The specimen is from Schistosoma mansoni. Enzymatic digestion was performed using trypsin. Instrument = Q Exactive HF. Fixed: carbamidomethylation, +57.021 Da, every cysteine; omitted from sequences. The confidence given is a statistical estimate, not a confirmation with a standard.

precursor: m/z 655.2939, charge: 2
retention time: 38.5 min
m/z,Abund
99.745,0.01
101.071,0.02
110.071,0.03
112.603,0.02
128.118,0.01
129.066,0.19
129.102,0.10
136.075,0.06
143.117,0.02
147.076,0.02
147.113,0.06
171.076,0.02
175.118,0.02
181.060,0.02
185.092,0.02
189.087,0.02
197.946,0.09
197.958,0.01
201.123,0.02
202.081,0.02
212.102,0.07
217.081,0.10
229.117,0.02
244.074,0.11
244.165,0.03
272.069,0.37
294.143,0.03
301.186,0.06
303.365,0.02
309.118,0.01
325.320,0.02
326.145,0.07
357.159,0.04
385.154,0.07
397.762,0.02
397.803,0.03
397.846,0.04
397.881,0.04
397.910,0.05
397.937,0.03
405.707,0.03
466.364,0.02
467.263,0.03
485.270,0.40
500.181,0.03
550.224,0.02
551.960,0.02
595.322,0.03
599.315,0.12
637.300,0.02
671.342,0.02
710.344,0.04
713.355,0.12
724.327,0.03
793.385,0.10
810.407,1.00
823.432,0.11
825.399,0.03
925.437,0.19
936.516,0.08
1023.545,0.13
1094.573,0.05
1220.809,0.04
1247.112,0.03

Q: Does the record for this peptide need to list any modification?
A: Yes, as follows: cyclisation to pyroglutamate on the N-terminus.

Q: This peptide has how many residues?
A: A total of 12 residues.

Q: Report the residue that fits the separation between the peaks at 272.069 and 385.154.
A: Gap 113.085: leucine or isoleucine (L/I), residue mass 113.084.

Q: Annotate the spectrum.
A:
mz,ion
147.11,y1
244.17,y2
301.19,y3
485.27,y5
599.32,y6
713.36,y7
810.41,y8
405.71,y8++
925.44,y9
272.07,b2
385.15,b3
500.18,b4
129.10,y1-H2O
467.26,y5-H2O
793.39,y8-NH3
244.07,a2
357.16,a3
185.09,internal-PS
201.12,internal-ID-CO
212.10,internal-PN
229.12,internal-ID
326.15,internal-PNN
101.07,Q immonium

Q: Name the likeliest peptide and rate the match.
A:
  [Gln->pyro-Glu]-QCIDPNNPSGPK: 0.99
Apparently also in the isolation window: TDASLLDRYEK [z=2] - b2 217.08, y4 595.32, y5 710.34, y6 823.43, y7 936.52, y8 1023.55